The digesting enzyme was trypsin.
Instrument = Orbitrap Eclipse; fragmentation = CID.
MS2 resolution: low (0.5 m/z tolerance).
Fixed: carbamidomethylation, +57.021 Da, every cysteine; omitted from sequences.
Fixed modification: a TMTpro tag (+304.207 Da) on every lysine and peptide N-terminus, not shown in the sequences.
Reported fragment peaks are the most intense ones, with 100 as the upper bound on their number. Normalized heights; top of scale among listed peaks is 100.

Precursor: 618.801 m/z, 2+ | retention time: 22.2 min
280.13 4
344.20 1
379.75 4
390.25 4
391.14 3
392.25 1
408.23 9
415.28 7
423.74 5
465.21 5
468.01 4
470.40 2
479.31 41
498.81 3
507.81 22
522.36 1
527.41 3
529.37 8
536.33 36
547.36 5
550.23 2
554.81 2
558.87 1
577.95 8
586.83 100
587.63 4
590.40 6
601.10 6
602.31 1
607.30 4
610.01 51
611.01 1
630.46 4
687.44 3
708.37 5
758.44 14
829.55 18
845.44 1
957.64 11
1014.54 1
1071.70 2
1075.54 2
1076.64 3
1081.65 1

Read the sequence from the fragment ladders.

The neutral mass of the precursor (m/z 618.801, 2+) is 1235.587 Da.

In the y series, reading runs from the C-terminus and begins at water plus a proton (19.018):
y 280.13: +261.11 = a gap consistent with C(+57.02) + T, or F + N, or M(+15.99) + N
y 408.23: +128.10 = Q
y 479.31: +71.08 = A
y 607.30: +127.99 = a gap consistent with Q, or A + G
y 708.37: +101.07 = T
Final y -> MH+: 528.22 = a gap consistent with H + S, after taking off the terminal +304.21

b ladder as read from the N-terminus, with a proton (1.007) as the base:
b2 529.37: +528.36 = a gap consistent with H + S, after taking off the terminal +304.21
b3 630.46: +101.09 = T
b4 687.44: +56.98 = G
b5 758.44: +71.00 = A
b6 829.55: +71.11 = A
b7 957.64: +128.09 = Q
b8 1014.54: +56.90 = G
b9 1071.70: +57.16 = G
MH+ less water exceeds the last b ion by 146.88, corresponding to perhaps F, or M(+15.99)

So far the sequence reads <528.36>TGAAQGG<146.88>, with masses in place of the unread parts.

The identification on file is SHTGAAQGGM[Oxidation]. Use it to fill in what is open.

528.36 = [TMTpro]-SH (calculated 528.298)
146.88 = M[Oxidation] (calculated 147.035)
The whole peptide comes to 1235.589 Da, against 1235.587 measured.

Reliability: high, 99%
Fragment ions:
610.01 → prec-H2O++
479.31 → y5
536.33 → b9++
507.81 → b8++
829.55 → b6
758.44 → b5
957.64 → b7
408.23 → y4
529.37 → b2
708.37 → y8
379.75 → b5++
390.25 → y4-H2O
607.30 → y7
630.46 → b3
280.13 → y3
687.44 → b4
1071.70 → b9
1014.54 → b8